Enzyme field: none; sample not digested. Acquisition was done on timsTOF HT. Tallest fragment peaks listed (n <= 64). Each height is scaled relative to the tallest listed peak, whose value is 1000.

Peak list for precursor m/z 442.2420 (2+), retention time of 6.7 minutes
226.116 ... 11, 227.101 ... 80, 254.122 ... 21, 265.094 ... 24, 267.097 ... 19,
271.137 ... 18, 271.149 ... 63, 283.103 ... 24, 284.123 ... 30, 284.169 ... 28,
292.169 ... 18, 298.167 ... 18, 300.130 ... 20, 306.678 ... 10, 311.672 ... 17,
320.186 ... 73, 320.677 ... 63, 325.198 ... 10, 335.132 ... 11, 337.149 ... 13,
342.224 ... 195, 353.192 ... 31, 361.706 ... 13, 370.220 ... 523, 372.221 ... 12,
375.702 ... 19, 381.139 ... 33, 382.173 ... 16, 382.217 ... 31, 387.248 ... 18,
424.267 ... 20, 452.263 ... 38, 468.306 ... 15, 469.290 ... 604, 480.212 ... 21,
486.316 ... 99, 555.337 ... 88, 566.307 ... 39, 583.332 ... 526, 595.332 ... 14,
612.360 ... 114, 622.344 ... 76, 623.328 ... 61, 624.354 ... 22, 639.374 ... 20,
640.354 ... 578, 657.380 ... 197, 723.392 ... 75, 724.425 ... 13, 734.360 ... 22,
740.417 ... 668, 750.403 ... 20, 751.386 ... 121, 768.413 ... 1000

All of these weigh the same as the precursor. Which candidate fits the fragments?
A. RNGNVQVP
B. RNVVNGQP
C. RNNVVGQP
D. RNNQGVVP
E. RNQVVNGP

B, i.e. RNVVNGQP. Matched b and y ions per candidate: 2 for A, 8 for B, 6 for C, 2 for D and 2 for E.

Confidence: firm, 99%
Peak annotations: 768.413 is b7, 740.417 is a7, 469.290 is b4, 640.354 is b6, 583.332 is b5, 370.220 is b3, 342.224 is a3, 751.386 is b7-NH3, 612.360 is a6, 555.337 is a5, 227.101 is y2-NH3, 622.344 is b6-H2O, 320.677 is b6(2+), 271.149 is b2, 623.328 is b6-NH3, 566.307 is b5-NH3, 452.263 is b4-NH3, 353.192 is b3-NH3, 284.123 is y3-NH3, 254.122 is b2-NH3, 300.130 is int(NGQ), 750.403 is b7-H2O, 375.702 is b7-H2O(2+), 292.169 is b5(2+), 311.672 is b6-H2O(2+)